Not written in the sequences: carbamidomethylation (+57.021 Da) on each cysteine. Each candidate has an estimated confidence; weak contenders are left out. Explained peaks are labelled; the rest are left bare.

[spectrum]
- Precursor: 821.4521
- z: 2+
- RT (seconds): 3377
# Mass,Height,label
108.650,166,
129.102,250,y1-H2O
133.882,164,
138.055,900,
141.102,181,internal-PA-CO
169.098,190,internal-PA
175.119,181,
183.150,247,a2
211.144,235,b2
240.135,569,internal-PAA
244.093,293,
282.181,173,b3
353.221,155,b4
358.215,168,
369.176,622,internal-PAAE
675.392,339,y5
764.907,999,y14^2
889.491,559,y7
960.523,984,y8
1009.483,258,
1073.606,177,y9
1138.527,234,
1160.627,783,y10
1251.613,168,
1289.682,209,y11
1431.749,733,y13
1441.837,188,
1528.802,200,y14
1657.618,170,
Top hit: LPAAESLAVDWVSRK
Certainty: 99%
Other candidates: none
PTMs: none | Chemical formula: C74H120N20O22 | Backbone bonds with an ion: 9 of 14 | Protein: Low-density lipoprotein receptor-related protein 2 (LRP2, P98164) | Location: 3269-3283 | Neutral mass: 1640.890 Da | Residues whose order the peaks leave open: V9-D10, W11-K15
Another precursor seems to contribute: AGDFLEANYMNLQR, charge 2, m/z 821.39; its peaks: y1 = 175.119; b3 = 244.093; y8 = 1009.483; y9 = 1138.527; y10 = 1251.613

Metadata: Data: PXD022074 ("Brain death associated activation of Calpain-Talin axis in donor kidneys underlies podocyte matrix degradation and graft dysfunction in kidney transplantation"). The sample was obtained from Homo sapiens. Sample conditions: run type: fraction series; material: kidney cortex biopsy, pooled; fraction: gel slice 01. Proteolysis: trypsin. The instrument was Q Exactive HF.